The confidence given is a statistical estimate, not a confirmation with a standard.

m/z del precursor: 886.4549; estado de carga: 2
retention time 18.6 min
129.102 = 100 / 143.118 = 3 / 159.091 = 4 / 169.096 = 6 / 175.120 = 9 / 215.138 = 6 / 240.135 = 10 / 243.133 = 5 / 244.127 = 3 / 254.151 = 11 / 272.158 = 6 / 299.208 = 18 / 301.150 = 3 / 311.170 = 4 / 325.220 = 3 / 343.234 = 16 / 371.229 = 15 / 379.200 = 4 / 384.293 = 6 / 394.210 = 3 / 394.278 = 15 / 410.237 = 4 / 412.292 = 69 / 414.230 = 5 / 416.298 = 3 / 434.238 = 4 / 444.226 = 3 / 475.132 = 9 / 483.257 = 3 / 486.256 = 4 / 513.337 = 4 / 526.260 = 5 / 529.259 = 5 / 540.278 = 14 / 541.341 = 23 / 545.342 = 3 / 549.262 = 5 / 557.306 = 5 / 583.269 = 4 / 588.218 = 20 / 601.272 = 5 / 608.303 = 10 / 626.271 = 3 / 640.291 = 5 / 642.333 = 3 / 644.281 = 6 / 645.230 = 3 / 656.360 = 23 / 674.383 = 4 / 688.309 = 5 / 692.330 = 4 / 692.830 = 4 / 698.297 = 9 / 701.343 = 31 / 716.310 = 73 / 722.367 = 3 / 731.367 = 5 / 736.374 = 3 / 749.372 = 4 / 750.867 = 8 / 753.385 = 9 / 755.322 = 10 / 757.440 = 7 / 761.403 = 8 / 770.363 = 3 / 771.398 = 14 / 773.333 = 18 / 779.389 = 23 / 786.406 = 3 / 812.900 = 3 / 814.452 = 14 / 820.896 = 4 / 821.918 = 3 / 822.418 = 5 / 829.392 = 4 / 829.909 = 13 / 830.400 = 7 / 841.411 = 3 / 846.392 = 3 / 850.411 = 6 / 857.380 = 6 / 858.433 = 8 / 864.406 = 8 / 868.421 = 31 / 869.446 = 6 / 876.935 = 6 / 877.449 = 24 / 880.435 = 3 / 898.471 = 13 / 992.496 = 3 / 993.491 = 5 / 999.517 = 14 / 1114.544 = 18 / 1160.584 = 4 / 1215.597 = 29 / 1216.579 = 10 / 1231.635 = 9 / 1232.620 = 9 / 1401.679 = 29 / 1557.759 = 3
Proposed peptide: LTGVWTDTHSEELKR (prob. 0.99)
Error: +2.9 ppm | Explained intensity: 33% | Bonds covered: 13 of 14 | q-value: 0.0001 | Source protein: Translation initiation factor 2 subunit gamma (eif2g, Q6LXY6) | Species: Methanococcus maripaludis | Observed mass: 1770.895 Da
Peaks accounted for: 159.091 -> W immonium, 175.120 -> y_1, 215.138 -> b_2, 254.151 -> b_3-H2O, 272.158 -> b_3, 343.234 -> a_4, 371.229 -> b_4, 416.298 -> y_3, 444.226 -> internal-TGVW, 545.342 -> y_4, 549.262 -> y_9-NH3++, 557.306 -> b_5, 608.303 -> y_10++, 656.360 -> y_5-H2O, 674.383 -> y_5, 692.330 -> y_11-H2O++, 692.830 -> y_11-NH3++, 701.343 -> y_11++, 750.867 -> y_12++, 761.403 -> y_6, 779.389 -> y_13++, 820.896 -> y_14-H2O++, 829.909 -> y_14++, 877.449 -> precursor-H2O++, 898.471 -> y_7, 993.491 -> b_9-H2O, 999.517 -> y_8, 1114.544 -> y_9, 1215.597 -> y_10, 1401.679 -> y_11, 1557.759 -> y_13

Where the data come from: Organisms in this study: Nitratidesulfovibrio vulgaris str. Hildenborough and Methanococcus maripaludis S2. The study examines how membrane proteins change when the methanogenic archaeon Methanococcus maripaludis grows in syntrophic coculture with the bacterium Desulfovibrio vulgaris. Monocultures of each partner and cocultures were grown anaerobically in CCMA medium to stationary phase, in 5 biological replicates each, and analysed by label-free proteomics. Sample conditions: treatment: monoculture; material: whole cells; medium: CCMA medium, anaerobic, 37 °C; time: stationary phase. Enzyme: trypsin. The measurements used Orbitrap Exploris 480 as the mass spectrometer and HCD for fragmentation.